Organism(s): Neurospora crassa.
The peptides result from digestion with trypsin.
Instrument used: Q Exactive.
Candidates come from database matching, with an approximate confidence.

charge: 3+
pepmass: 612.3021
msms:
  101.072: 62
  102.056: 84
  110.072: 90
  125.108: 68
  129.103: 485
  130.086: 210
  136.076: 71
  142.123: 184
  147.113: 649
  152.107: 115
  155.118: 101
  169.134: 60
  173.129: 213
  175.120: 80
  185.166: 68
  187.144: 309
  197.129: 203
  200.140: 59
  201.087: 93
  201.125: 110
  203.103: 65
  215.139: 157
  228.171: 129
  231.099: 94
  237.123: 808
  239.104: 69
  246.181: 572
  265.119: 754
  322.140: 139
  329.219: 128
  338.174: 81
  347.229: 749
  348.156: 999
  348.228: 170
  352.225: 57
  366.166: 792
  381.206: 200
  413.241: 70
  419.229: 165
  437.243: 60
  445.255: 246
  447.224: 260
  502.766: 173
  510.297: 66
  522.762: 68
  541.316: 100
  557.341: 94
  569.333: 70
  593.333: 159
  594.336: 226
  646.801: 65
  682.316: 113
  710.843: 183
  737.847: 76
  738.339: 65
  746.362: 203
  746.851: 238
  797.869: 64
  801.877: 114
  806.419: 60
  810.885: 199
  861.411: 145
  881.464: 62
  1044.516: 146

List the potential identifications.
LTEAAETDDGERRPFK
Posterior probability: 0.99

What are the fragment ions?
- 102.056: imm E
- 129.103: y1-H2O
- 130.086: y1-NH3
- 147.113: y1
- 187.144: a2
- 197.129: b2-H2O
- 215.139: b2
- 352.225: y5²⁺
- 445.255: y7²⁺
- 502.766: y8²⁺
- 710.843: y12²⁺
- 737.847: y13-NH3²⁺
- 746.362: y13²⁺
- 801.877: y14-H2O²⁺
- 810.885: y14²⁺
- 861.411: y15²⁺

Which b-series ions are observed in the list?
b2.

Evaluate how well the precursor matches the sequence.
The calculated m/z equals 612.3025; accordingly, the error equals -0.7 ppm.